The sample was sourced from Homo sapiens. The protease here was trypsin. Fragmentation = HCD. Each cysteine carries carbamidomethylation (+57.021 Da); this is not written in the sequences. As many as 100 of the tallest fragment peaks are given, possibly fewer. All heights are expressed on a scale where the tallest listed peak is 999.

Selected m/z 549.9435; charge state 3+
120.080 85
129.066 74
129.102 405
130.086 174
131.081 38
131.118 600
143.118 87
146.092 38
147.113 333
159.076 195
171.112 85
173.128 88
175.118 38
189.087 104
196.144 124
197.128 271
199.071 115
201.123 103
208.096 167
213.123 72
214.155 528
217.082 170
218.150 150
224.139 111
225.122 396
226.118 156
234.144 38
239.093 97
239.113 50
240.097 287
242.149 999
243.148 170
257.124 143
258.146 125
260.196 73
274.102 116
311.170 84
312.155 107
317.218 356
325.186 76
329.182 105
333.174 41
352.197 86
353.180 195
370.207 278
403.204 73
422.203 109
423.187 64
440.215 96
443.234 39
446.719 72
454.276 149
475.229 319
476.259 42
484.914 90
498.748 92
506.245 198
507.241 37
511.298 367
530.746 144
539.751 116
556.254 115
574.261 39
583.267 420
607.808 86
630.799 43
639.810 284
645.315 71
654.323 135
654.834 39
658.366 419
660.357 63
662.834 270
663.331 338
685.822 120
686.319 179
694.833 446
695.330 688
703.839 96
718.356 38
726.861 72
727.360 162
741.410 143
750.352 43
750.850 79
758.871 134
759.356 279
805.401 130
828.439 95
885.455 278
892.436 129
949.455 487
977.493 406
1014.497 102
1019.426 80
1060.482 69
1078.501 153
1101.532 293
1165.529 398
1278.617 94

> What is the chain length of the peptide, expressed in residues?
15 amino acid residues.

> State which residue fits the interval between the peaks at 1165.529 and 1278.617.
The spacing comes out at 113.088. That corresponds to leucine or isoleucine (L/I), residue mass 113.084.

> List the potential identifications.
{"IQQLSEGSM[+15.9949]FGHGLK": 0.99}

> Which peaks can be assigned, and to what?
{"imm F": 120.080, "y1-H2O": 129.102, "y1-NH3": 130.086, "internal GL-CO": 143.118, "y1": 147.113, "internal GL": 171.112, "internal LS-CO": 173.128, "internal SE-CO": 189.087, "internal SE-H2O": 199.071, "internal LS": 201.123, "a2": 214.155, "internal SE": 217.082, "b2-H2O": 224.139, "b2-NH3": 225.122, "b2": 242.149, "internal QQ": 257.124, "y2": 260.196, "internal SEG": 274.102, "internal QLS-H2O": 311.170, "y3": 317.218, "internal QLS": 329.182, "b3-H2O": 352.197, "b3-NH3": 353.180, "b3": 370.207, "y7++": 403.204, "y9-CH4SO++": 443.234, "y8++": 446.719, "y4": 454.276, "y9++": 475.229, "y5": 511.298, "y10-H2O++": 530.746, "y10++": 539.751, "y11-H2O++": 574.261, "y11++": 583.267, "y12-CH4SO++": 607.808, "y12-H2O++": 630.799, "y12++": 639.810, "y6": 658.366, "y13-H2O++": 694.833, "y13-NH3++": 695.330, "y13++": 703.839, "y14-NH3++": 759.356, "y7": 805.401, "y8-CH4SO": 828.439, "y9-CH4SO": 885.455, "y8": 892.436, "y9": 949.455, "y10-CH4SO": 1014.497, "y10-H2O": 1060.482, "y10": 1078.501, "y11-CH4SO": 1101.532, "y11": 1165.529, "y12": 1278.617}

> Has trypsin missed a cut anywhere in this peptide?
Count: 0.

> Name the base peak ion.
For m/z 242.149, the assignment is b2: the first 2 residues (IQ), charge 1+.